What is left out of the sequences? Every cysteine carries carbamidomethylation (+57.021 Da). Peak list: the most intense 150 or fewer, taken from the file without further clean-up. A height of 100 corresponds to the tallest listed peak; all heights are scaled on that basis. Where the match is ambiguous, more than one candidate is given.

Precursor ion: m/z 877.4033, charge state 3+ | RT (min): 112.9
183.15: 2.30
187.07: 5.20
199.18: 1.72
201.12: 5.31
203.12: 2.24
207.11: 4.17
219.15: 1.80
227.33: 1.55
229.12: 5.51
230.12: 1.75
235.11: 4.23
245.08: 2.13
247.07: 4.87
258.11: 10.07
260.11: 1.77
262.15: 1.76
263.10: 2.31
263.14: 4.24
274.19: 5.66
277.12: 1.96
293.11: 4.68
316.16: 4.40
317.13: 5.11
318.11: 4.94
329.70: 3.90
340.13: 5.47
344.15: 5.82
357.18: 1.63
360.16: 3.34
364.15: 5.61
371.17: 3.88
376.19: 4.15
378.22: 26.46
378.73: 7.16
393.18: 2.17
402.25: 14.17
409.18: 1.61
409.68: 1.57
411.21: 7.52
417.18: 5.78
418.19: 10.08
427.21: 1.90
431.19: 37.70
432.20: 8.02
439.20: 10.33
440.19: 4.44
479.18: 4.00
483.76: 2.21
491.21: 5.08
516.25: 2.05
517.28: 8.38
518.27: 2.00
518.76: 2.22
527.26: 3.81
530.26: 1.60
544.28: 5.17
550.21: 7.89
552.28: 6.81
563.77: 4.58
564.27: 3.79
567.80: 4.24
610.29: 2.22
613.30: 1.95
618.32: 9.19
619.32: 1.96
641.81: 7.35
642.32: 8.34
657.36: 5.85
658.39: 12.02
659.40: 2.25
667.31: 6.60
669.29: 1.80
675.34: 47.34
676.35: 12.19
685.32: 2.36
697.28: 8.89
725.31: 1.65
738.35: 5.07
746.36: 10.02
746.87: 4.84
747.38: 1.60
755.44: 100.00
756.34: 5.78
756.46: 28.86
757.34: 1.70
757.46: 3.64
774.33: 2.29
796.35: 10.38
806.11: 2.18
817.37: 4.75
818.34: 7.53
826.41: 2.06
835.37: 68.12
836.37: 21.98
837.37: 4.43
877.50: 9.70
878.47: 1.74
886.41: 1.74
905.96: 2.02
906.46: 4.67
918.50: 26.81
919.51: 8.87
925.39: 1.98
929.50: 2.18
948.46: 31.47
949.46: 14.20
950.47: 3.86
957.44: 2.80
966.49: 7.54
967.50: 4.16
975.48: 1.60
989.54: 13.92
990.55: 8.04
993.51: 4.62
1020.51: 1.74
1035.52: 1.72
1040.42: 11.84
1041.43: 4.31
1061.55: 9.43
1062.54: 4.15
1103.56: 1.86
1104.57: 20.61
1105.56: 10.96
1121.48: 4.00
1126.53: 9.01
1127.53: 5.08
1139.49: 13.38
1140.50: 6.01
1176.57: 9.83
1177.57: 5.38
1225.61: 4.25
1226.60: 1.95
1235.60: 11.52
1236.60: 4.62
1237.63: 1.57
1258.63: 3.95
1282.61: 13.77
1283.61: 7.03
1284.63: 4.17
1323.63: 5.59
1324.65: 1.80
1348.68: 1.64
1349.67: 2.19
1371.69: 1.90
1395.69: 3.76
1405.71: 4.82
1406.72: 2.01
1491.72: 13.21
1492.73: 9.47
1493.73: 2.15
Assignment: ADAYEFVEDVPAFDLLCGTDQVR - fairly confident, 90%
Elemental formula: C116H172N28O40S
Theoretical neutral mass: 2629.2006 Da
Precursor error: -4.8 ppm
Bond coverage: 18 of 22
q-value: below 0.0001
Identified fragments: 187.07 b2, 230.12 a3, 258.11 b3, 274.19 y2, 316.16 internal-PAF, 344.15 internal-VED, 364.15 internal-AYE, 376.19 internal-EFV, 402.25 y3, 409.18 y7-18^2+, 409.68 y7-17^2+, 418.19 y7^2+, 431.19 internal-PAFD, 432.20 internal-PAFD M+1, 479.18 internal-DAYE, 491.21 internal-FVED, 517.28 y4, 544.28 internal-PAFDL, 550.21 b5, 618.32 y5, 657.36 internal-PAFDLL, 669.29 a6, 675.34 y6, 676.35 y6 M+1, 697.28 b6, 746.36 y13^2+, 746.87 y13^2+ M+1, 747.38 y13^2+ M+2, 796.35 b7, 817.37 y7-18, 818.34 y7-17, 835.37 y7, 836.37 y7 M+1, 837.37 y7 M+2, 925.39 b8, 948.46 y8, 949.46 y8 M+1, 950.47 y8 M+2, 1040.42 b9, 1041.43 b9 M+1, 1061.55 y9, 1121.48 b10-18, 1139.49 b10, 1140.50 b10 M+1, 1176.57 y10, 1177.57 y10 M+1, 1323.63 y11, 1324.65 y11 M+1, 1491.72 y13, 1492.73 y13 M+1, 1493.73 y13 M+2

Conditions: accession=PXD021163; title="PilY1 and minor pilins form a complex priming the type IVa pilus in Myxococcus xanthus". In terms of species, the sample is from Myxococcus xanthus DK 1622. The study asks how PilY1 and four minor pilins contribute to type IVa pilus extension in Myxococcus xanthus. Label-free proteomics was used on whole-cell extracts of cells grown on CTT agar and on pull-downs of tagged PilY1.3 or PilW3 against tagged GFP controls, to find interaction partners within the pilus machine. Peptides were produced with trypsin as the protease. For these measurements the instrument was Q Exactive.